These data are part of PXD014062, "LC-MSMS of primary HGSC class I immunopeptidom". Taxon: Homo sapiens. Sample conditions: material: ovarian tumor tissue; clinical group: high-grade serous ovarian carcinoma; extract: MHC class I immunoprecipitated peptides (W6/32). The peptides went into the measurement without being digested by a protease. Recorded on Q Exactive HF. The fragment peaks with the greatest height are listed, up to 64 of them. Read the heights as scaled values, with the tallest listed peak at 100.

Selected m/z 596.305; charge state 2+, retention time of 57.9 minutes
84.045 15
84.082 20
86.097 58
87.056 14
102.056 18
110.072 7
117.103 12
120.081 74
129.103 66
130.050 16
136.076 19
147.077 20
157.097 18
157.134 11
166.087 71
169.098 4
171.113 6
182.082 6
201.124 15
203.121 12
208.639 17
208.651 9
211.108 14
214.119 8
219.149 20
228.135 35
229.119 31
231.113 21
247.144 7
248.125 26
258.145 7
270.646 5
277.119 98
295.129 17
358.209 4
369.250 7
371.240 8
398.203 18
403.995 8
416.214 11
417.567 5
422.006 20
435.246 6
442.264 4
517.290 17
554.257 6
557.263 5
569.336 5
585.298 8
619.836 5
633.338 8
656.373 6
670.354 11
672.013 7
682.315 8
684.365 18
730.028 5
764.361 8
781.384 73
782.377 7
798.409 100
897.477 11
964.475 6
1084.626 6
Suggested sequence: VQKNDVNVEF, 0.99
Formula: C52H82N14O18; Calculated monoisotopic mass: 1190.5932 Da; Matched intensity: 54%; Backbone bonds with an ion: 6 of 9; Protein match: Protein SGT1 homolog (SUGT1, Q9Y2Z0); Position in protein: 192-201
Explained peaks:
84.045: imm E-H2O
84.082: imm K-NH3
87.056: imm N
102.056: imm E
120.081: imm F
166.087: y1
201.124: internal VE-CO
211.108: b2-NH3
214.119: internal VN
228.135: b2
229.119: internal VE
277.119: y2-H2O
295.129: y2
585.298: b5
656.373: a6
684.365: b6
781.384: b7-NH3
798.409: b7
897.477: b8
964.475: y8